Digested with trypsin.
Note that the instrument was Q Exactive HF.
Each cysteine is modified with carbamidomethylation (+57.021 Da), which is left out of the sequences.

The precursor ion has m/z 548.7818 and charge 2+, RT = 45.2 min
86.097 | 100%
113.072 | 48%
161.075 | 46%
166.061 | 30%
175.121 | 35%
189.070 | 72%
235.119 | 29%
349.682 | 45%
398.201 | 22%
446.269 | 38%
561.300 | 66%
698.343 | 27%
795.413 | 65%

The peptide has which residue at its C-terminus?
Arginine, R.

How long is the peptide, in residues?
10 residues in total.

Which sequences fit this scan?
- GMLPHN(+0.98)TLGR [98%]

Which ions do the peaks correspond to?
86.097	Imm-L/I
161.075	a2
175.121	y1
189.070	b2
235.119	PH internal
349.682	y6++
446.269	y4
561.300	y5
795.413	y7

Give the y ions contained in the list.
y1, y4, y5, y6 and y7.

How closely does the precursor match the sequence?
The expected m/z is 548.7820, making the error -0.4 ppm.

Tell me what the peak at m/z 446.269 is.
m/z 446.269 is assigned as y4, that is, the last 4 residues (TLGR), charge 1+.

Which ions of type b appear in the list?
b2.